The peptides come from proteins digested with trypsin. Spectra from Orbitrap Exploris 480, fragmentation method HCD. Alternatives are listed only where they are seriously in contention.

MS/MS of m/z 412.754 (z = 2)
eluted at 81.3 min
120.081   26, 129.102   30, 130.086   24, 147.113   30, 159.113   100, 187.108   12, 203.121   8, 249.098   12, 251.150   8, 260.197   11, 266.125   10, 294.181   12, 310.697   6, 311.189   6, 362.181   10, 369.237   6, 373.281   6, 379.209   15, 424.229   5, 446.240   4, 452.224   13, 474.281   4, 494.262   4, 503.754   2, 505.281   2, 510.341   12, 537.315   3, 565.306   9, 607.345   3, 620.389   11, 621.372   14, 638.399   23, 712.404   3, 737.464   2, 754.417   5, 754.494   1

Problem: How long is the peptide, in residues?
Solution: 7 amino acid residues.

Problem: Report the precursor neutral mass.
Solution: The neutral mass is 823.493 Da, from (m/z − 1.00728) × 2.

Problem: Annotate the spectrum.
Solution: 147.113 (y1), 260.197 (y2), 373.281 (y3), 510.341 (y4), 638.399 (y5), 737.464 (y6), 369.237 (y6^2), 187.108 (b2), 452.224 (b4), 565.306 (b5), 129.102 (y1-H2O), 130.086 (y1-NH3), 621.372 (y5-NH3), 311.189 (y5-NH3^2), 159.113 (a2), 424.229 (a4), 537.315 (a5), 251.150 (HI internal), 266.125 (QH internal), 379.209 (QHI internal)

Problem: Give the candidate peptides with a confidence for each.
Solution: {"SVQHILK": "99%"}

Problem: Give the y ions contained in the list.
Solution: y1, y2, y3, y4, y5 and y6.

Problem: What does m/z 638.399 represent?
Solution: m/z 638.399 represents y5, namely the last 5 residues (QHILK), charge 1+.